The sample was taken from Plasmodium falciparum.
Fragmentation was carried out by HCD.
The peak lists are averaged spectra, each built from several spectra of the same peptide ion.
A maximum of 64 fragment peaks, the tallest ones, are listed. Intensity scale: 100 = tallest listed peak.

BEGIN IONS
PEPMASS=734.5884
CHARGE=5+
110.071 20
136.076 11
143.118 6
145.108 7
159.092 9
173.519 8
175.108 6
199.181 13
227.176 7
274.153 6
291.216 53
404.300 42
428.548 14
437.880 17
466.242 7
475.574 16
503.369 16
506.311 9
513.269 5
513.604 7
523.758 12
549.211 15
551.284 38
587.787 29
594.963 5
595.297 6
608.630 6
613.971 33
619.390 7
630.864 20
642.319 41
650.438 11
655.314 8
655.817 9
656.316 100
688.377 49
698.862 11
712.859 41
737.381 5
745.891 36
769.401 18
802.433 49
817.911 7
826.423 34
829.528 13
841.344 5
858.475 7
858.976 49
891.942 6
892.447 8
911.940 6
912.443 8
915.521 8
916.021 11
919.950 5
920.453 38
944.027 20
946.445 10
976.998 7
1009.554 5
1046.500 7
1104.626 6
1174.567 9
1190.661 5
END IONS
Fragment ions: 291.216 y1+, 404.300 y2+, 503.369 y3+, 650.438 y4+, 1104.626 y8+, 630.864 y9++, 688.377 y10++, 745.891 y11++, 802.433 y12++, 858.976 y13++, 915.521 y14++, 944.027 y15++, 1009.554 y16++, 274.153 b1+, 549.211 b3+, 466.242 b6++, 1046.500 b7+, 523.758 b7++, 1174.567 b8+, 587.787 b8++, 656.316 b9++, 437.880 b9+++, 712.859 b10++, 475.574 b10+++, 769.401 b11++, 513.269 b11+++, 826.423 b12++, 551.284 b12+++, 891.942 b13++, 594.963 b13+++, 920.453 b14++, 613.971 b14+++, 976.998 b15++, 737.381 y11-NH3++, 817.911 b12-NH3++, 911.940 b14-NH3++, 199.181 internal LL-CO, 227.176 internal LL, 110.071 immonium H, 145.108 whole tag, 513.604 b11+++ M+1, 595.297 b13+++ M+1, 892.447 b13++ M+1, 912.443 b14-NH3++ M+1, 916.021 y14++ M+1
Candidates, best first:
1) (+144.10)-EC(+57.02)DLLRDQHLLNMGILIDDRPNNEFVIK(+144.10): 0.99
Calculated mass: 3667.9058 Da